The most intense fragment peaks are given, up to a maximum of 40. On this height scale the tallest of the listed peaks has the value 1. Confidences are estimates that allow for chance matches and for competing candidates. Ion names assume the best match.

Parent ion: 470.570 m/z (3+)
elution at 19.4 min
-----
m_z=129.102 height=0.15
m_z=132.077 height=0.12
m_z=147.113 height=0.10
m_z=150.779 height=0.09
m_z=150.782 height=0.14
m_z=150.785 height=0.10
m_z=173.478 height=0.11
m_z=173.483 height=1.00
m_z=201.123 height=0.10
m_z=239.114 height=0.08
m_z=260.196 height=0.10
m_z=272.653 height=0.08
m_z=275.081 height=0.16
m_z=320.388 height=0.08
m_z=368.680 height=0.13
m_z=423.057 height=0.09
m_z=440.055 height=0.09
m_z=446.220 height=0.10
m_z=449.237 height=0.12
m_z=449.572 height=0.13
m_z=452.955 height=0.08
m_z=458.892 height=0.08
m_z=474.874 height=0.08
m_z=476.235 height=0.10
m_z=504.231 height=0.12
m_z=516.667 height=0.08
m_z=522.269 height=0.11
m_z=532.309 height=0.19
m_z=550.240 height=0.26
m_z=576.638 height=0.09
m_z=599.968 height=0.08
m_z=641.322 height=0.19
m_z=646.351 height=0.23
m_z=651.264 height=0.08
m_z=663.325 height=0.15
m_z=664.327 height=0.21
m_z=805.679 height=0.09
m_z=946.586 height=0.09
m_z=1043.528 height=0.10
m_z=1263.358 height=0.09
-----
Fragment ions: 129.102 is y1-H2O | 147.113 is y1 | 260.196 is y2 | 449.237 is parent-CH4SO 3+ | 449.572 is parent-CH4SO 3+ M+1 | 476.235 is a5 | 504.231 is b5 | 522.269 is y9 2+ | 532.309 is y5 | 641.322 is y11 2+ | 646.351 is y6 | 651.264 is b6 | 1043.528 is y9
Candidate: GATHHM(+15.99)INGTNLK
Confidence: near certain
PTMs: oxidation on M6
Monoisotopic mass: 1408.6881 Da
Explained intensity: 31%
Bonds covered: 8 of 12
Protein's organism: Chlamydomonas reinhardtii

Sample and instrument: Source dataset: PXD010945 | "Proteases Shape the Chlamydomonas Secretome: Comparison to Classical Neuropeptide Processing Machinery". Material from Chlamydomonas reinhardtii was analysed. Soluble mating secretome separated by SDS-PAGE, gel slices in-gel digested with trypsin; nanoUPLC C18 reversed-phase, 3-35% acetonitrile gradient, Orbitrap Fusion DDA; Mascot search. Digestion enzyme: trypsin. Instrument: Orbitrap Fusion, HCD.